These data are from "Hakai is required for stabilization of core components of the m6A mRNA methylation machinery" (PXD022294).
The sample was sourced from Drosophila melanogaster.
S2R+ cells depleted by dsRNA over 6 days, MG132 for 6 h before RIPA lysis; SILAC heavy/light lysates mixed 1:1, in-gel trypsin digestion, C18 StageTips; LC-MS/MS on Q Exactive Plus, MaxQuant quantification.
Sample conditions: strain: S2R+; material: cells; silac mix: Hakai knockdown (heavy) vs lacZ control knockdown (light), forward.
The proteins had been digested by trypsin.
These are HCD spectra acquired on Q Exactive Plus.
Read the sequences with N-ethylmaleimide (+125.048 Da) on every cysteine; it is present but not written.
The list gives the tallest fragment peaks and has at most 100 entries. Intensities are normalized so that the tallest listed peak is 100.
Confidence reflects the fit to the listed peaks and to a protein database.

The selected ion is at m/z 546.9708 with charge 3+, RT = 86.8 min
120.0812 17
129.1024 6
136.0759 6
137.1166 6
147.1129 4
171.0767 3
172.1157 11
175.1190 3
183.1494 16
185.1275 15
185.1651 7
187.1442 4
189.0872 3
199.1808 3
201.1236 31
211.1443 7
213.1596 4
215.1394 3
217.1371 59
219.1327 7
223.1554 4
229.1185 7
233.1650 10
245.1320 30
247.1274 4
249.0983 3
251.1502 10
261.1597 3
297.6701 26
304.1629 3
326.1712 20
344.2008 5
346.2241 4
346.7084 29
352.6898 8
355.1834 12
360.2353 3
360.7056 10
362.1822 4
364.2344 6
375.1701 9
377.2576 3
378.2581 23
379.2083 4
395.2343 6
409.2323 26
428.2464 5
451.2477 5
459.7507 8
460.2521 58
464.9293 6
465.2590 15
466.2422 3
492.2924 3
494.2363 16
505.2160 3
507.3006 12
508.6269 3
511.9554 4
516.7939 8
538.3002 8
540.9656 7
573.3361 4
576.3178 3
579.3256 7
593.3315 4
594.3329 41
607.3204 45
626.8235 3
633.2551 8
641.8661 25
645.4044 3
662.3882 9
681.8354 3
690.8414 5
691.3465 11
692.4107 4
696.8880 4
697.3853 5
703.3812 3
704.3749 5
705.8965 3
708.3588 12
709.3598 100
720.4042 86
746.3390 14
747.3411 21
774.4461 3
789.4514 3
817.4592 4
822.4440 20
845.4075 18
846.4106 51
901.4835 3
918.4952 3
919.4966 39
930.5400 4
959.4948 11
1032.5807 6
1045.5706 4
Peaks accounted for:
* 183.1494 = internal LP-CO
* 185.1275 = y1+
* 201.1236 = a2+
* 211.1443 = internal LP
* 223.1554 = internal HL-CO
* 229.1185 = b2+
* 251.1502 = internal HL
* 297.6701 = y5++
* 304.1629 = b5++
* 326.1712 = internal PID
* 355.1834 = y6++
* 360.7056 = b6++
* 364.2344 = internal HLL
* 378.2581 = y3+
* 379.2083 = internal LQH
* 409.2323 = b7++
* 428.2464 = y11+++
* 451.2477 = y8-H2O++
* 460.2521 = y8++
* 466.2422 = a4+
* 492.2924 = internal LQHL
* 494.2363 = b4+
* 507.3006 = y4+
* 508.6269 = y13+++
* 516.7939 = y9++
* 540.9656 = precursor-H2O+++
* 573.3361 = y10++
* 576.3178 = y5-H2O+
* 579.3256 = a5+
* 594.3329 = y5+
* 607.3204 = b5+
* 641.8661 = y11++
* 691.3465 = y6-H2O+
* 692.4107 = a6+
* 696.8880 = y12-H2O++
* 697.3853 = y12-NH3++
* 703.3812 = b6-NH3+
* 705.8965 = y12++
* 709.3598 = y6+
* 720.4042 = b6+
* 817.4592 = b7+
* 822.4440 = y7+
* 901.4835 = y8-H2O+
* 919.4966 = y8+
* 930.5400 = b8+
* 1032.5807 = y9+
* 1045.5706 = b9+
Peptide call: DLQHLLPIDSEGK[Label:13C(6)15N(2)]R[Label:13C(6)15N(4)] - 0.99
Modifications: a heavy SILAC label on K13 and a heavy SILAC label on R14; Calculated monoisotopic mass: 1637.8856 Da; Precursor mass error: +3.0 ppm; Explained intensity: 61%; Bonds covered: 12 of 13; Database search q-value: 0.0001; Measured neutral mass: 1637.891 Da